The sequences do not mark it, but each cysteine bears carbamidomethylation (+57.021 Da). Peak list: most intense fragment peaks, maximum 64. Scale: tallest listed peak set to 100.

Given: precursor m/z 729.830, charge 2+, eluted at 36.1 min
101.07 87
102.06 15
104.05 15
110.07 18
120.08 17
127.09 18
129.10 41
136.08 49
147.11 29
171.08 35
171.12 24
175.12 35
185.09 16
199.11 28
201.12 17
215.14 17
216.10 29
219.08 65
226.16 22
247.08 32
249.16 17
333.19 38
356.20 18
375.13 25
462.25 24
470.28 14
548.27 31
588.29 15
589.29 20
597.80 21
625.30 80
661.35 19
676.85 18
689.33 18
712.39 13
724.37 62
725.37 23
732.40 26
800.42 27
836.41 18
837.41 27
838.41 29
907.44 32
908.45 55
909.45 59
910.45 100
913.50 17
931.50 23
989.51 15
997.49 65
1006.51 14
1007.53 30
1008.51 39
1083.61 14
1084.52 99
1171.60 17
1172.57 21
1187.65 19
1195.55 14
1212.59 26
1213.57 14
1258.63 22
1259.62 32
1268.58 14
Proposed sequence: DMQSSWVYETGR (confidence 99%)
Formula: C62H91N17O22S | Calculated monoisotopic mass: 1457.6245 Da | Explained intensity: 42% | Bond coverage: 8 of 11 | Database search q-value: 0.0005 | Protein match: Zinc finger CCCH domain-containing protein 14 (ZC3H14, Q6PJT7) | Location: 248-259 | Neutral mass: 1457.645 Da | Termini: one end was not made by the enzyme
Peak annotations: 101.07 imm Q, 102.06 imm E, 104.05 imm M, 136.08 imm Y, 175.12 y(1), 219.08 a(2), 247.08 b(2), 333.19 y(3), 375.13 b(3), 625.30 y(5), 724.37 y(6), 910.45 y(7), 997.49 y(8), 1084.52 y(9), 1195.55 y(10)-17, 1212.59 y(10)

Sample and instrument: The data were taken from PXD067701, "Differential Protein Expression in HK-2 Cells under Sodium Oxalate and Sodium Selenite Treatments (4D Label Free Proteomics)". This sample is of Homo sapiens origin. Sample details: strain: HK-2; material: cells. Enzymatic digestion was performed using trypsin. The instrument was Q Exactive, and the fragmentation method was HCD.